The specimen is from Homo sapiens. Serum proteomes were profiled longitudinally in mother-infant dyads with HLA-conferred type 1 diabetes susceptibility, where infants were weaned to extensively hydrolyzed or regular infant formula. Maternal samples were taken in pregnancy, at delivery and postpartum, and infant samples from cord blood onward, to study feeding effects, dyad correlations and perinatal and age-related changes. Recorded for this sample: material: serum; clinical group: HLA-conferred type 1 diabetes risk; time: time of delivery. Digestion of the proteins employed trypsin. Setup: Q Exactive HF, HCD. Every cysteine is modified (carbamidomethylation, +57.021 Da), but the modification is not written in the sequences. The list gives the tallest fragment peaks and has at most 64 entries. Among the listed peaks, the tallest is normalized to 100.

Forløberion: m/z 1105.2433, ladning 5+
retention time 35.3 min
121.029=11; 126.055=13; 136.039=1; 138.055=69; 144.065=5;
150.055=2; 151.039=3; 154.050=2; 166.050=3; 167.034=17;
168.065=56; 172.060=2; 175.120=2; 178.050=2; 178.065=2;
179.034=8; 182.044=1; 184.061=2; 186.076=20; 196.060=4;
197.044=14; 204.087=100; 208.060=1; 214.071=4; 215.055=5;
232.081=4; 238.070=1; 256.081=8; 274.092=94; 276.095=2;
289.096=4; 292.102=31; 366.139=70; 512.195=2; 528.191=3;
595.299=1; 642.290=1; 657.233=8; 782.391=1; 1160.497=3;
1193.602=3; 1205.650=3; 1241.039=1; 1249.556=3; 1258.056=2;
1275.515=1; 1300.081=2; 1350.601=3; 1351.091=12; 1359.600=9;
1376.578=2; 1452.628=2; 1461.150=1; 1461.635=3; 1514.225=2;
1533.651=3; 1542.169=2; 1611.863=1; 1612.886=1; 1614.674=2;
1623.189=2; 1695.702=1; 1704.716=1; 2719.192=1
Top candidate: QQQHLFGSNVTDCSGNFCLFR plus an N-glycan of composition HexNAc5Hex6Fuc1NeuAc3 (+3007.058 Da), site not determined (prob. 90%)
Precursor neutral mass: 5521.180 Da
Annotation:
138.055	HexNAc fragment oxonium
144.065	HexNAc fragment oxonium
168.065	HexNAc-2H2O oxonium
175.120	y1
186.076	HexNAc-H2O oxonium
204.087	HexNAc oxonium
274.092	NeuAc-H2O oxonium
292.102	NeuAc oxonium
366.139	HexHexNAc oxonium
512.195	HexHexNAcFuc oxonium
528.191	Hex2HexNAc oxonium
595.299	y4
657.233	HexHexNAcNeuAc oxonium
782.391	b6
1160.497	y9
1258.056	Y0^2
1275.515	y10
1359.600	Y1^2
1376.578	y11
1461.150	Y2^2
1542.169	Y3^2
1623.189	Y4^2